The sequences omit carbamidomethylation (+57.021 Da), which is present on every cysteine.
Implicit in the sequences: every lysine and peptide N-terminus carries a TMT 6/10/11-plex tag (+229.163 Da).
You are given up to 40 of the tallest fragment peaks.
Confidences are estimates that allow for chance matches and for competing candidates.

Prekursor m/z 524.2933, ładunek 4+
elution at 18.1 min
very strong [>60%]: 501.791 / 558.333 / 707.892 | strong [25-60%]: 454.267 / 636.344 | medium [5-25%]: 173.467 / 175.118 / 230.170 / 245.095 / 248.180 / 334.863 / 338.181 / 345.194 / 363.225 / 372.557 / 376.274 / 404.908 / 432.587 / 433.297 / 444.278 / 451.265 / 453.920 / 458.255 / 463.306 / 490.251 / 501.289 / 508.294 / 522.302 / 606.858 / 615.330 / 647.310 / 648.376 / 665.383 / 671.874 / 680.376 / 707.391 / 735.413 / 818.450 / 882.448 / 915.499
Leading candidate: YKHDLPM(ox)VNALYR
Confidence: near certain, 99%
Mods: oxidation on M7 | Formula: C90[13C]8H154N22[15N]2O24S | Calculated monoisotopic mass: 2093.1498 Da | Error: -2.7 ppm | Intensity explained: 61% | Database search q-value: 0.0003 | Protein match: Indoleamine 2,3-dioxygenase-like protein (CTHT_0051700, G0SDG5) | Measured neutral mass: 2093.144 Da
Fragment annotation:
y1: 175.118
whole tag: 230.170
internal PM(ox): 245.095
b4³⁺: 334.863
y2: 338.181
b5³⁺: 372.557
b6³⁺: 404.908
b3²⁺: 444.278
y3: 451.265
b7³⁺: 453.920
y8-CH4SO²⁺: 458.255
y8²⁺: 490.251
b4²⁺: 501.791
p-CH4SO⁴⁺: 508.294
y4: 522.302
b5²⁺: 558.333
b6²⁺: 606.858
y5: 636.344
b7²⁺: 680.376
y6: 735.413
y7-CH4SO: 818.450
y7: 882.448
y8-CH4SO: 915.499

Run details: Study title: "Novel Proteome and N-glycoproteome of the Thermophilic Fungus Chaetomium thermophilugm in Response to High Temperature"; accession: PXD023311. Biological source: Thermochaetoides thermophila. The proteins had been digested by trypsin. Note that the data were acquired on Q Exactive Plus with HCD fragmentation.